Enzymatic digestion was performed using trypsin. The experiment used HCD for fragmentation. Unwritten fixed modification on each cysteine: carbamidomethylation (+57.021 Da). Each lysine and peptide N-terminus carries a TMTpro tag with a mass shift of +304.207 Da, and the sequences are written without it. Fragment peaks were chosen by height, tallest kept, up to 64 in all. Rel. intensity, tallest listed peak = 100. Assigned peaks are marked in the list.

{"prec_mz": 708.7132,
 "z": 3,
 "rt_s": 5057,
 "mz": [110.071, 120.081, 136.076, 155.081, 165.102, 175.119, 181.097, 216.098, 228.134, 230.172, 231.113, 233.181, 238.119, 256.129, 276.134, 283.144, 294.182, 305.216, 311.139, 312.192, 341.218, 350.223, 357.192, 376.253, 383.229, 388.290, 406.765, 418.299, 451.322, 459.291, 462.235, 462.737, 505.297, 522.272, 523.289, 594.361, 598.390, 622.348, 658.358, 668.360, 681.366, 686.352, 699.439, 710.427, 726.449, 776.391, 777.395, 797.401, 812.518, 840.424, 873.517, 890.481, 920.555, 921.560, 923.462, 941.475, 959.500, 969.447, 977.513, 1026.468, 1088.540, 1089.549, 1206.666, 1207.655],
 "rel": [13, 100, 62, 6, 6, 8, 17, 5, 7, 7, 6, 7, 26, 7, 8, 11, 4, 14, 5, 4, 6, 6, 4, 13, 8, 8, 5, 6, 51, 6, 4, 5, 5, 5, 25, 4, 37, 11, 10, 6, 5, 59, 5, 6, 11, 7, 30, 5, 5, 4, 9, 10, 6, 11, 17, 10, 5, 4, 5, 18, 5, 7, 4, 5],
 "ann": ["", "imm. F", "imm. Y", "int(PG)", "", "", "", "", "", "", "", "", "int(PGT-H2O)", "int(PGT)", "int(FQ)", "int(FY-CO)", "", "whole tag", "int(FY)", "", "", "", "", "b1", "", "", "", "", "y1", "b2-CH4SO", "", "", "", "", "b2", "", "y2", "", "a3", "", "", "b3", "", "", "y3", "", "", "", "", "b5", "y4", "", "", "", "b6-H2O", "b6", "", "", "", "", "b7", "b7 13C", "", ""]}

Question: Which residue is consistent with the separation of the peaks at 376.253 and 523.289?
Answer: Difference 147.036, in line with methionine (M) with oxidation (residue mass 147.035).

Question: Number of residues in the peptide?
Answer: The peptide has 12 residues.

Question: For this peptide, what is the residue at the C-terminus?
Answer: Lysine [K].

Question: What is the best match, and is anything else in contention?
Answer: AM[Oxidation]YPGTFYFQFK - 0.90